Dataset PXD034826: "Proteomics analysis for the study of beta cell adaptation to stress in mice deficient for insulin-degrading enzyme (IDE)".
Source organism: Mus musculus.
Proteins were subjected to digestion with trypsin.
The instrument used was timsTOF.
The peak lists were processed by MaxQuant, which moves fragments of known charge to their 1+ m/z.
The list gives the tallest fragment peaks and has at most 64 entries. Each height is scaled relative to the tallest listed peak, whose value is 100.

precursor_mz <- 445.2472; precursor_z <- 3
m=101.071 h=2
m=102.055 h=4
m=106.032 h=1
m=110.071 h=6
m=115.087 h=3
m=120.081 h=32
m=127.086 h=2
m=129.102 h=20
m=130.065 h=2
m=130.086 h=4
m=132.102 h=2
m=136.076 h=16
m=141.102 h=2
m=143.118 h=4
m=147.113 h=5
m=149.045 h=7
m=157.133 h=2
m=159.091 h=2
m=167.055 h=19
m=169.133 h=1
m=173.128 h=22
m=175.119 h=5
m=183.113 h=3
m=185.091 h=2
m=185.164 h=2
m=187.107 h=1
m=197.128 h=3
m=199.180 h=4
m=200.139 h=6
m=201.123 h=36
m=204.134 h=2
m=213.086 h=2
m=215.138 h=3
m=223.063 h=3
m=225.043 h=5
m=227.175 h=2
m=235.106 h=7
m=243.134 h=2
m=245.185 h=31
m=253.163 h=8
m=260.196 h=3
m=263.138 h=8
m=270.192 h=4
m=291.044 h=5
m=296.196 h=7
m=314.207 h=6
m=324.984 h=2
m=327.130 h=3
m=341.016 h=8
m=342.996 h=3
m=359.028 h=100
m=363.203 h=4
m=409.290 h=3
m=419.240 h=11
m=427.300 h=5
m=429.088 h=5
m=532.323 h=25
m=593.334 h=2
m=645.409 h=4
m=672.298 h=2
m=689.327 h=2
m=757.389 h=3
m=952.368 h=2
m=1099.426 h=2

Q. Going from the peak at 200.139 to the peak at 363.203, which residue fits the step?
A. The gap amounts to 163.064; the matching residue is tyrosine (Y) at residue mass 163.063.

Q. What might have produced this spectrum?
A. AKYPDNLLRPF
Match probability: 99%

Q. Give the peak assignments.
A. 120.081 is immonium F, 136.076 is immonium Y, 183.113 is b2-NH3, 200.139 is b2, 263.138 is y2, 327.130 is int PDN, 363.203 is b3, 419.240 is y3, 532.323 is y4, 645.409 is y5, 672.298 is b6-NH3, 689.327 is b6

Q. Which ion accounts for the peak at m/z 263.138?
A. It is y2 at m/z 263.138: the last 2 residues (PF), charge 1+.

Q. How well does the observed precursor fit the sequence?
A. Calculated m/z 445.2470 implies an error of +0.6 ppm.

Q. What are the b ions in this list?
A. b2, b3 and b6.

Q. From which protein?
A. Receptor-type tyrosine-protein phosphatase N2 (Ptprn2, P80560), residues 207 to 217.